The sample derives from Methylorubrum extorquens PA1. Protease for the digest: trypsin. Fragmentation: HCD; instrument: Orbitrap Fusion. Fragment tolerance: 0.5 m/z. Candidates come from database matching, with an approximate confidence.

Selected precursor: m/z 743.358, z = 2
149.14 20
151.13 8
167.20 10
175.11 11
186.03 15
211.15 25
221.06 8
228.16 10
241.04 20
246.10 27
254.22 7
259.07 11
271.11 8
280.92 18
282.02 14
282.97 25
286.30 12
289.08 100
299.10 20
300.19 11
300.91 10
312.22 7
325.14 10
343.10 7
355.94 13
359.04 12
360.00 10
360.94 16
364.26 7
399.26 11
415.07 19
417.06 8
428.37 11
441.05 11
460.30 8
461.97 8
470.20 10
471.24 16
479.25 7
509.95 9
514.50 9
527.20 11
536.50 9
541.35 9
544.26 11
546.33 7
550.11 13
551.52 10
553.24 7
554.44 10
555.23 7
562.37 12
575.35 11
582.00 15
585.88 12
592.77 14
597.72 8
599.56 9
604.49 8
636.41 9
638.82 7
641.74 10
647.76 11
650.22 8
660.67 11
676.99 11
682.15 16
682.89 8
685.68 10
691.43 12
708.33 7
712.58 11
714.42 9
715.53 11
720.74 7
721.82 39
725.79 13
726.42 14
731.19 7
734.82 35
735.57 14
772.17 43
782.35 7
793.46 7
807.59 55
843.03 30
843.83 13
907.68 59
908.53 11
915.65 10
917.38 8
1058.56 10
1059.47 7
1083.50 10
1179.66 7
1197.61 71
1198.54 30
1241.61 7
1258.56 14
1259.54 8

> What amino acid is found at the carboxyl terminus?
Arginine [R].

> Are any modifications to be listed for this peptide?
No modifications to list.

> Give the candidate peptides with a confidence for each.
ARAEYGYIGTDNR (99%)

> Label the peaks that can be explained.
289.08 y2; 1197.61 b11; 1198.54 b11 M+1; 211.15 b2-NH3; 299.10 b3; 1258.56 y11; 562.37 y5; 544.26 y5-H2O; 175.11 y1; 428.37 b4; 1058.56 y9; 228.16 b2; 271.11 a3 or y2-H2O; 1259.54 y11 M+1; 1059.47 y9 M+1; 1179.66 b11-H2O; 793.46 b7-H2O; 1241.61 y11-NH3